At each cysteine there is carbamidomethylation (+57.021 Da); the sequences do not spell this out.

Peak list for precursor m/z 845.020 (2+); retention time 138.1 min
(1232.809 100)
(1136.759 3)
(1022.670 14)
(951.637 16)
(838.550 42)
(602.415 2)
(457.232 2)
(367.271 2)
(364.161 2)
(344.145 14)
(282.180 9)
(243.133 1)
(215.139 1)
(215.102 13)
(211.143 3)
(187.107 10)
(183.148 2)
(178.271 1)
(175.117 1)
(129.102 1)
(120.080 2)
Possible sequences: {"DVELPLALPLIIGGIR": "90%"}
Mods: none
Calculated monoisotopic mass: 1688.0236 Da
Backbone bonds with an ion: 7 of 15
Stretches of unproven order: D1-V2, P5-L6, P9-I15
Peak assignments:
- y1 +R, 175.117
- y8, 838.550
- y9 +L, 951.637
- y10 +A, 1022.670
- y12 +PL, 1232.809
- b2 +DV, 215.102
- b3 +E, 344.145
- b4 +L, 457.232
- a2, 187.107
- LP-CO internal, 183.148
- LP internal, 211.143
- EL-CO internal, 215.139
- EL internal, 243.133
- PLA internal, 282.180

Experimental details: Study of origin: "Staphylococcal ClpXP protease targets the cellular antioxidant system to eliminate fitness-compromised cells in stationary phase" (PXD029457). Sample source (organism): Staphylococcus aureus. The proteins underwent trypsin digestion. Measured on Orbitrap Fusion Lumos.